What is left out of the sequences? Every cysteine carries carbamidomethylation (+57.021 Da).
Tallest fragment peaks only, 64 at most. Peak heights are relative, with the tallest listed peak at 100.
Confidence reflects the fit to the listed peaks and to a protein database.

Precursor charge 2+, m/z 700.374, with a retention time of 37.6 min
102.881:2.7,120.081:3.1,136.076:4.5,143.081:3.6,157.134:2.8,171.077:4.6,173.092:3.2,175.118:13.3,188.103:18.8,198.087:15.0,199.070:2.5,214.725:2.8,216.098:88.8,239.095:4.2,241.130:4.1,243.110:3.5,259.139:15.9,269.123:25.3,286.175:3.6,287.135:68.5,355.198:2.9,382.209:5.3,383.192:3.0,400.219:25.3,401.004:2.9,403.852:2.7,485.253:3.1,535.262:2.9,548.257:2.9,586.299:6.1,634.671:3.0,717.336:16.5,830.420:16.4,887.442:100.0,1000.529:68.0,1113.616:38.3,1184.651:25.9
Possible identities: {"NTALIGLMTYFR": 0.99}
Modifications: none | Molecular formula: C64H102N16O17S | Explained intensity: 93% | From protein: Pre-mRNA-processing-splicing factor 8 (PRPF8, Q6P2Q9) | Residues: 1264-1275 | Neutral mass: 1398.733 Da
Peak annotations: 887.44 y7 | 216.10 b2 | 287.14 b3 | 1000.53 y8 | 1113.62 y9 | 1184.65 y10 | 269.12 b3-18 | 400.22 b4 | 188.10 a2 | 717.34 y5 | 830.42 y6 | 259.14 a3 | 198.09 b2-18 | 175.12 y1 | 586.30 y4 | 382.21 b4-18 | 136.08 immonium Y | 286.18 internal TAL | 173.09 internal TA | 120.08 immonium F | 485.25 y3 | 383.19 b4-17 | 199.07 b2-17

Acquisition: Sample from Homo sapiens. MS2 fragmentation method: HCD.